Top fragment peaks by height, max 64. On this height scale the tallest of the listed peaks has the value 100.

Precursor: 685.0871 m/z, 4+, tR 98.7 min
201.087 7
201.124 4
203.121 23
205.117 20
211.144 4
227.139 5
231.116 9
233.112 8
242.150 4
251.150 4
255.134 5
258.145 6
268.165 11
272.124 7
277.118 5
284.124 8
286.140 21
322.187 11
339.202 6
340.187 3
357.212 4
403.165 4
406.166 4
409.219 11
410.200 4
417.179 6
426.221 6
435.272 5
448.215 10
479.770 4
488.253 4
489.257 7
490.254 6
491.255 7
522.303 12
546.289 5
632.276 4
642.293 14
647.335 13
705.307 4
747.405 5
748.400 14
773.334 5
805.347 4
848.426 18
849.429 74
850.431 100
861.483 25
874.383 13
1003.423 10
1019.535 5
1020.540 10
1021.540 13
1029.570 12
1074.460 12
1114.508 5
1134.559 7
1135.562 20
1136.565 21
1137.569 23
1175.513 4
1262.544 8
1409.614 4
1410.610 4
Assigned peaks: int(AVA) at 242.150; int(PAV) at 268.165; b3 at 322.187; int(PAVA) at 339.202; int(PEL) at 340.187; int(AHLS) at 409.219; b4 at 435.272; y4 at 448.215; b9 2+ at 479.770; b5 at 522.303; y6 at 642.293; y13 2+ at 705.307; b7 at 748.400; y7 at 773.334; y15 2+ at 805.347; b8 at 861.483; y8 at 874.383; y9 at 1003.423; b10 at 1029.570; y10 at 1074.460; b22-H2O 2+ at 1136.565; y11 at 1175.513; y12 at 1262.544; y13 at 1409.614; y13 M+1 at 1410.610
Call: LAHLSPELPAVAEFSTAETMGHSADR, probability 99%
Precursor error: +0.6 ppm
Share of listed intensity explained: 32%
Bonds covered: 17 of 25
From protein: Trifunctional enzyme subunit beta, mitochondrial (hadhb, A0A8C4DLP6)
Residues whose order the peaks leave open: L1-H3, P6-E7, A12-E13, G21-H22, S23-R26

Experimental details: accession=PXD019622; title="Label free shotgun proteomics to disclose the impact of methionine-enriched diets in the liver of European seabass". The biological material was derived from Dicentrarchus labrax. Conditions of this sample: material: liver; time: 85 days of feeding. enzyme=trypsin. Instrument: Q Exactive.